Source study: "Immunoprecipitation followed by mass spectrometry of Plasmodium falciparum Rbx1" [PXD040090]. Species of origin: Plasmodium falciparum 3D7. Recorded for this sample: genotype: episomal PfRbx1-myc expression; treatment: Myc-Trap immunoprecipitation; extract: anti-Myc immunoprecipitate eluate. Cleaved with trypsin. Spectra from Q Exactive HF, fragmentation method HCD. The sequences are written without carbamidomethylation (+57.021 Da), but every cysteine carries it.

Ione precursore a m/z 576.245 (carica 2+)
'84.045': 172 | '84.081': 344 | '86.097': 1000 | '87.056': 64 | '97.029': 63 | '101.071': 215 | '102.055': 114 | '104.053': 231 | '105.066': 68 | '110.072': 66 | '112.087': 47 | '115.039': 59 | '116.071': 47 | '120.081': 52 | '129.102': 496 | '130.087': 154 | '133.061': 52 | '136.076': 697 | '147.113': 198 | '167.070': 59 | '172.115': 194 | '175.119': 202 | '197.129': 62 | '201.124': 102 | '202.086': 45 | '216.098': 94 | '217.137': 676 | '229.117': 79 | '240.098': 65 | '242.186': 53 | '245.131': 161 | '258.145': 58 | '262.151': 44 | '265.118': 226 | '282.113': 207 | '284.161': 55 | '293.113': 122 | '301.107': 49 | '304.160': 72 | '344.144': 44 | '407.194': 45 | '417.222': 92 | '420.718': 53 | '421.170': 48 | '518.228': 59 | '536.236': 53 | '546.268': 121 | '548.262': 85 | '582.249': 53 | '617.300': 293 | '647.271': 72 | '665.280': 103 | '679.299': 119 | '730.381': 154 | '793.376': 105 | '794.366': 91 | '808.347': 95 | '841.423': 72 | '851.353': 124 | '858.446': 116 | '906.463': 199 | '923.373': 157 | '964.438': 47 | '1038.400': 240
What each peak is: {"175.119": "y1 +R", "548.262": "y4 +NCV", "679.299": "y5 +M", "808.347": "y6 +E", "923.373": "y7 +D", "1038.400": "y8 +D", "229.117": "b2 +ID", "344.144": "b3 +D", "201.124": "a2", "84.045": "E-H2O immonium", "86.097": "L/I immonium", "87.056": "N immonium", "102.055": "E immonium", "104.053": "M immonium", "112.087": "R-NH3 immonium"}
ID: IDDEMNCVR [high]
Modifications: only the fixed ones; Calculated monoisotopic mass: 1150.4747 Da; Neutral mass: 1150.475 Da; Order not fixed by the main ion series: N6-V8